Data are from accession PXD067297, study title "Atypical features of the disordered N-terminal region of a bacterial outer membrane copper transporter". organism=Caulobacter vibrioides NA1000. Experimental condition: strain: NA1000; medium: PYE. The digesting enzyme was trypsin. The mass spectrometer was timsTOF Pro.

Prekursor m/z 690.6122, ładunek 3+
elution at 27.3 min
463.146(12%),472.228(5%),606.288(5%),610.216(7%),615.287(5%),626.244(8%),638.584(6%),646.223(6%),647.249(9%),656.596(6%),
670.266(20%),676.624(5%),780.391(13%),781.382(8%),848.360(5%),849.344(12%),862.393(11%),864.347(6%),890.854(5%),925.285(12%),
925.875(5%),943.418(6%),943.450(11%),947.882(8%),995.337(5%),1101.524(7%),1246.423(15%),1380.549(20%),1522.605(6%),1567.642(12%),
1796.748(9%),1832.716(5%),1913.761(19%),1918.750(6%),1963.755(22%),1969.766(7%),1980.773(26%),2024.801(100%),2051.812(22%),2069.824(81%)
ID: TGDTEGGAVQGTYGLNYGEK + an iron(III) ion in place of three protons (+52.911 Da) (site open)
Conf.: about even
Neutral mass: 2068.815 Da
Annotated peaks: 780.391 is y7, 943.450 is y8, 472.228 is y8++, 1101.524 is y10, 615.287 is y11++, 848.360 is y16++, 1796.748 is y17, 606.288 is y11-H2O++, 947.882 is y18-NH3++, 2069.824 is precursor